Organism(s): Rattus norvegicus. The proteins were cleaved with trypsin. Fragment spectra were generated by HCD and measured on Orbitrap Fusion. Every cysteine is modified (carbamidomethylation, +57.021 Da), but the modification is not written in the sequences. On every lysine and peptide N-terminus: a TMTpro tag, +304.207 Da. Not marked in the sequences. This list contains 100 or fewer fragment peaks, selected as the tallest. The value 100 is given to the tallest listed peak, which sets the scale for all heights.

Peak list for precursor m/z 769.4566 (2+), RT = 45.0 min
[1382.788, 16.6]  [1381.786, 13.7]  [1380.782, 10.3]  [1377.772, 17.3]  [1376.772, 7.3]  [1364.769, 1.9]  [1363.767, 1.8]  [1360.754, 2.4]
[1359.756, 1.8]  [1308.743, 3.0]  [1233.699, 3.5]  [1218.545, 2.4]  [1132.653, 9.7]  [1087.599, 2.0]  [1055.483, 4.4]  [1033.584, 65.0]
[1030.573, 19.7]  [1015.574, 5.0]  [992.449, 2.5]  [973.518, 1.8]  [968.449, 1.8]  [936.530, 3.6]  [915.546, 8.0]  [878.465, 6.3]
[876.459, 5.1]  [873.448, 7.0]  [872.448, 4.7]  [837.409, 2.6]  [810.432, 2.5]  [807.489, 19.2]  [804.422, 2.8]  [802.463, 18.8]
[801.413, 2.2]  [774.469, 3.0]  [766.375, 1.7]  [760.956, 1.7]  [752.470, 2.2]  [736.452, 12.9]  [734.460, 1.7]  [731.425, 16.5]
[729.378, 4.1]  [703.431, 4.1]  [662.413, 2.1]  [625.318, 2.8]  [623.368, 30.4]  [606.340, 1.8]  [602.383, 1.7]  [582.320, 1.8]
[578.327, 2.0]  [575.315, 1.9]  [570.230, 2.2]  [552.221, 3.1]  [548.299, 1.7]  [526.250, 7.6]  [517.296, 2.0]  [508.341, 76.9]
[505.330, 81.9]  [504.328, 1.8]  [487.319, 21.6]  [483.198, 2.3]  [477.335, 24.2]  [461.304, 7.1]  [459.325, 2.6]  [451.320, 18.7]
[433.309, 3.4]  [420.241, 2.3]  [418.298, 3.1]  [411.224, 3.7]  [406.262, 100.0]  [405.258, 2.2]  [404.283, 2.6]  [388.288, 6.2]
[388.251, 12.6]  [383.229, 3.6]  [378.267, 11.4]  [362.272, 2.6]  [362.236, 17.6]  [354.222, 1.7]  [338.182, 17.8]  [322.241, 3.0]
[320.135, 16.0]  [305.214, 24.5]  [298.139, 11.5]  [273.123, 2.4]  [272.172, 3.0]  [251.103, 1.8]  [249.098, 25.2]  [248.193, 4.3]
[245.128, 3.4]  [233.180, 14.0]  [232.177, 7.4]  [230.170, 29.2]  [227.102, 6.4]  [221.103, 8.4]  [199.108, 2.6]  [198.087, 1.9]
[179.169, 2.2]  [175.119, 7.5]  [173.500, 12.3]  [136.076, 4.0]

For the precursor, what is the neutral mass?
1536.899 Da = 2 × (m/z − 1.00728).

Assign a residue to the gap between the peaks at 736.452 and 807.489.
Difference 71.037, in line with alanine (A) (residue mass 71.037).

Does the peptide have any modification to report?
The answer is no.

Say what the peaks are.
406.26 [b1]; 505.33 [b2]; 508.34 [y2]; 1033.58 [y7]; 623.37 [y3]; 305.21 [tag ion]; 477.34 [a2]; 487.32 [b2-H2O]; 1030.57 [b7]; 807.49 [y5]; 802.46 [b5]; 451.32 [y1]; 731.43 [b4]; 736.45 [y4]; 298.14 [PEA internal]; 378.27 [a1]; 1132.65 [y8]; 915.55 [b6]; 526.25 [PEAID internal]; 227.10 [PE internal]; 1015.57 [y7-H2O]; 703.43 [a4]; 411.22 [PEAI internal]; 936.53 [y6]; 433.31 [y1-H2O]; 774.47 [a5]; 199.11 [PE-CO internal]; 1087.60 [b8]; 517.30 [y7++]; 606.34 [y3-NH3]; 602.38 [b3]

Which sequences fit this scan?
1. TVPEAIDGK - firm, 99%